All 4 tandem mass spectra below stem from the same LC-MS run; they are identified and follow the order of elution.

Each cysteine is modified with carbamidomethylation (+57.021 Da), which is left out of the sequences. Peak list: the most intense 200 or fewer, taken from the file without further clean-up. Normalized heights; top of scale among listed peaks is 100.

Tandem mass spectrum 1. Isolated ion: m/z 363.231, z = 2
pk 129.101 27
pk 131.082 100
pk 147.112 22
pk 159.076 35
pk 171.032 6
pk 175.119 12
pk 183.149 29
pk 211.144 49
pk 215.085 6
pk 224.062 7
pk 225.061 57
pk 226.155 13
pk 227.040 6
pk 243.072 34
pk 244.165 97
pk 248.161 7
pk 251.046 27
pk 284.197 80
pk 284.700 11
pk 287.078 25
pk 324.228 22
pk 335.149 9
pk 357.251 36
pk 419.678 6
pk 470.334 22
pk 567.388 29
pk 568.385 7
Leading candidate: SAPLLPK
Confidence in the match: confident
Other possibilities: nothing close
Modified residues: none
Annotated peaks: 129.101: y1-H2O; 131.082: a2; 147.112: y1; 159.076: b2; 183.149: int PL-CO; 211.144: int PL; 226.155: y2-H2O; 244.165: y2; 284.197: y5(2+); 284.700: y5(2+) 13C; 324.228: int PLL; 357.251: y3; 470.334: y4; 567.388: y5

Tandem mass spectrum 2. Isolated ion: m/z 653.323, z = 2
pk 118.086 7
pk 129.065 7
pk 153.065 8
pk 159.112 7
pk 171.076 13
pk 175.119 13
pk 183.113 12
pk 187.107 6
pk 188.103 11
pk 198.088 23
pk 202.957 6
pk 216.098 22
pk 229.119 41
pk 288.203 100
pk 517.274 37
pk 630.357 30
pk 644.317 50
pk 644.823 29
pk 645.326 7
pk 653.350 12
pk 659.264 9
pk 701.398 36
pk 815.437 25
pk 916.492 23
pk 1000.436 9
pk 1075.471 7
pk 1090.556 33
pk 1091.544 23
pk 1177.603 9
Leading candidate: QSSSTNAINDLR
Confidence in the match: confident
Other possibilities: nothing close
Modified residues: none; Source protein: LIM domain and actin binding 1 (LIMA1, A0A8C0PHB9)
Annotated peaks: 175.119: y1; 188.103: a2; 198.088: b2-H2O; 216.098: b2; 229.119: int DL; 288.203: y2; 517.274: y4; 630.357: y5; 644.317: prec-H2O(2+); 644.823: prec-H2O(2+) 13C; 645.326: prec-H2O(2+) 13C2; 659.264: b7-NH3; 701.398: y6; 815.437: y7; 916.492: y8; 1000.436: b10-H2O; 1090.556: y10

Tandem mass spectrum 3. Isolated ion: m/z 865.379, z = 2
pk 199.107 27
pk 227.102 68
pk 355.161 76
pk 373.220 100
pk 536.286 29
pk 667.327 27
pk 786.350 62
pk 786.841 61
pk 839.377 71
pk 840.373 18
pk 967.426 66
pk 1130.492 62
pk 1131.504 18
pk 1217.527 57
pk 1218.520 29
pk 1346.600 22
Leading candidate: ASPEQSYQGDMYPTR
Confidence in the match: confident
Other possibilities: nothing close
Modified residues: none
Annotated peaks: 199.107: int PT; 227.102: int PE; 355.161: int PEQ; 373.220: y3; 536.286: y4; 667.327: y5; 786.350: y13(2+); 839.377: y7; 840.373: y7 13C; 967.426: y8; 1130.492: y9; 1131.504: y9 13C; 1217.527: y10; 1218.520: y10 13C

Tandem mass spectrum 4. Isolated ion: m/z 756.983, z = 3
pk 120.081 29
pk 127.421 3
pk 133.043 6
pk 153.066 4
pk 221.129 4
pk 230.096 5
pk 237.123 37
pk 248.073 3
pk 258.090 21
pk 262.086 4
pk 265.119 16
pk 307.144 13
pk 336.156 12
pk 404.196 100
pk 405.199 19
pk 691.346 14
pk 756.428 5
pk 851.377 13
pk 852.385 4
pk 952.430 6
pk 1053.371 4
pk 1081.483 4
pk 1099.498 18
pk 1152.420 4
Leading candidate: TYAAGCEGCTVFTCSSIPCK
Confidence in the match: fairly confident
Other possibilities: nothing close
Modified residues: only the fixed ones
Annotated peaks: 120.081: imm F; 133.043: imm C(cam); 230.096: int PC-CO; 237.123: a2; 258.090: int PC; 262.086: int CT; 265.119: b2; 307.144: y2; 336.156: b3; 404.196: y3; 405.199: y3 13C; 691.346: y6; 851.377: y7; 852.385: y7 13C; 952.430: y8; 1053.371: b10-H2O; 1081.483: y9-H2O; 1099.498: y9

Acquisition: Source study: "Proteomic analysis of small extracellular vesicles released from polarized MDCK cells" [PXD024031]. Sample: Canis lupus familiaris. The study asks whether polarized epithelial cells release distinct types of small extracellular vesicles from their apical and basolateral sides. Small extracellular vesicles were isolated from the conditioned media of polarized MDCK cells grown on culture inserts and analysed by shotgun proteomics. Experimental condition: strain: MDCK; material: small extracellular vesicles (100,000 g pellet) from conditioned medium; medium: culture medium without fetal bovine serum. Digest: trypsin. Mass spectrometer: Q Exactive.